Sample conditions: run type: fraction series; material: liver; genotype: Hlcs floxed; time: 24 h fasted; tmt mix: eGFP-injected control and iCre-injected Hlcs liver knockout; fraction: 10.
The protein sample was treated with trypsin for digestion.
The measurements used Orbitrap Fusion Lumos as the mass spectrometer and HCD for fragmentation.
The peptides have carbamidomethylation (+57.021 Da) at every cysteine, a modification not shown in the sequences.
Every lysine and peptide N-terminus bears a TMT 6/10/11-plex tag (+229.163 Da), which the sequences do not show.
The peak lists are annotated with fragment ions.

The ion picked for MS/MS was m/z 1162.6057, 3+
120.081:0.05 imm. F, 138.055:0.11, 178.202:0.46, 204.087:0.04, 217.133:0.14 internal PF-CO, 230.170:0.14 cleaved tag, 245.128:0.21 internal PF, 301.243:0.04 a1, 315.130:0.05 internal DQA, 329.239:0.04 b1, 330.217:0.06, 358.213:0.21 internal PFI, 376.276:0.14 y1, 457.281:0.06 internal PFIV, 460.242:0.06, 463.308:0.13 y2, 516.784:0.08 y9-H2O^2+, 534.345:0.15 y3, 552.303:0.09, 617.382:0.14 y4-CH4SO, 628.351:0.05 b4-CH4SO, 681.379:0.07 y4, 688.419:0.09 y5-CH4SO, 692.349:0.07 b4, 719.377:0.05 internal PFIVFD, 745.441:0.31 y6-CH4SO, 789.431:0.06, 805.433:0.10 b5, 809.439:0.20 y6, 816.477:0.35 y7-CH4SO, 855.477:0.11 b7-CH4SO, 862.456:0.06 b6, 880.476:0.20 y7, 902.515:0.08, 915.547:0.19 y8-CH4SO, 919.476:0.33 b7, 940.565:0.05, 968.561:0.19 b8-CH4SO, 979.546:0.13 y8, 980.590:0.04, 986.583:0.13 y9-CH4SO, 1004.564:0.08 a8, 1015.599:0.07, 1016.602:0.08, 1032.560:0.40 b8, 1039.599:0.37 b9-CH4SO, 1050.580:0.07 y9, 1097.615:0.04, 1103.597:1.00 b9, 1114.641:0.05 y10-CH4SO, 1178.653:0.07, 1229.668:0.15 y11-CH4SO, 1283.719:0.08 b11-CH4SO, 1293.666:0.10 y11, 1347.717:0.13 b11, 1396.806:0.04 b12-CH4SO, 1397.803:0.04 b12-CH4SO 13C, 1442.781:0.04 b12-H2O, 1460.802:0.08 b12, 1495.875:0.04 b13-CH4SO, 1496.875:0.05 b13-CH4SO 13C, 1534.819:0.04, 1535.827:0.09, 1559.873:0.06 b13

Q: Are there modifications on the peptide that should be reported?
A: Yes, list oxidation on M3 and oxidation on M27.

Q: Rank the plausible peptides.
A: VSM(ox)ELGGLAPFIVFDSANVDQAVAGAM(ox)ASK [near certain]

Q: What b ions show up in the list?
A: b1, b4, b5, b6, b7, b8, b9, b11, b12 and b13.